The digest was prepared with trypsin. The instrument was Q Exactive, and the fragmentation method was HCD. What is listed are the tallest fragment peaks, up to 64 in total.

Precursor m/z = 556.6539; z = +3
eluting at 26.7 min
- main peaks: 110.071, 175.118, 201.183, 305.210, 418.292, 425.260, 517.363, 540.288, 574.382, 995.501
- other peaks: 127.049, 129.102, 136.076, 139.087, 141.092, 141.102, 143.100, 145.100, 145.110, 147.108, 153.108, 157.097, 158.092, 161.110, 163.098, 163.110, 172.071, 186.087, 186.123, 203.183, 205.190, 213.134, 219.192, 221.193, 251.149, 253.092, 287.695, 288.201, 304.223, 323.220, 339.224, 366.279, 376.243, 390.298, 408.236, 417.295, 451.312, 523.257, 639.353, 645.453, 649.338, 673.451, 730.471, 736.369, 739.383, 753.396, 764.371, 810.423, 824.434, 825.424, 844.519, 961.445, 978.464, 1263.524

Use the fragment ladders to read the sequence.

The precursor ion (m/z 556.6539, charge 3+) has a neutral mass of 1666.940 Da.

y series (read from the C-terminus; start 19.018, water plus a proton):
y1 175.118: +156.100 = R
y2 288.201: +113.083 = L/I
y3 425.260: +137.059 = H
y4 540.288: +115.028 = D
y5 639.353: +99.065 = V
y6 753.396: +114.043 = N
y7 824.434: +71.038 = A
y9 995.501: +171.067 = a gap, perhaps G + N
MH+ minus the last y ion: 672.45 = an unread stretch

The b series goes from the N-terminus, and its starting value is a proton (1.007):
b1 418.292: +417.285 = L/I with the terminal +304.21
b2 517.363: +99.071 = V
b3 574.382: +57.019 = G
b4 673.451: +99.069 = V
b5 730.471: +57.020 = G
b6 844.519: +114.048 = N

[iTRAQ8plex]-IVGVGNANVDHIR matches; calculated mass 1666.942 Da. The mass differences alone cannot distinguish L from I.

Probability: 99%
Annotation:
b1	418.292
b3	574.382
y3	425.260
y1	175.118
whole tag	305.210
immonium H	110.071
y4	540.288
b2	517.363
y9	995.501
y5	639.353
y6	753.396
b4	673.451
y1-NH3	158.092
VG-CO internal	129.102
y2	288.201
y7	824.434
VG internal	157.097
b5	730.471
GN internal	172.071
y4-NH3	523.257
a1	390.298
y3++	213.134
DH internal	253.092
y9-NH3	978.464
y3-NH3	408.236
NA internal	186.087
y6-NH3	736.369
b6	844.519
HI internal	251.149
a4	645.453